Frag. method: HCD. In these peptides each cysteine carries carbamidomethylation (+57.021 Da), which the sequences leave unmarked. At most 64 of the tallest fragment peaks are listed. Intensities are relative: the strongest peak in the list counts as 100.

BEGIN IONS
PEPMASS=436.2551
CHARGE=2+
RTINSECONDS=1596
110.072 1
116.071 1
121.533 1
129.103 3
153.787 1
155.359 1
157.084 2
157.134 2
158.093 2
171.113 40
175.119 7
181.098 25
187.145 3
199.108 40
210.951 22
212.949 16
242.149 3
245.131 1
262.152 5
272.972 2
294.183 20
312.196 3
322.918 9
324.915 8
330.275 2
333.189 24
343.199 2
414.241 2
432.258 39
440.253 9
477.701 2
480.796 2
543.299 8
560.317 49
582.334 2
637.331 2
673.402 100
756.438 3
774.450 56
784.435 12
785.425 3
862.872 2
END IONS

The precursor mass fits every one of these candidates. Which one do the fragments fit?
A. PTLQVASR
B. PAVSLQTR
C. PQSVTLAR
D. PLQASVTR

A, i.e. PTLQVASR.

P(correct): 99%
Interpreted peaks: 158.093 is y1-NH3 | 171.113 is a2 | 175.119 is y1 | 181.098 is b2-H2O | 199.108 is b2 | 242.149 is LQ internal | 262.152 is y2 | 294.183 is b3-H2O | 312.196 is b3 | 333.189 is y3 | 343.199 is TLQ internal | 432.258 is y4 | 440.253 is b4 | 560.317 is y5 | 673.402 is y6 | 756.438 is y7-H2O | 774.450 is y7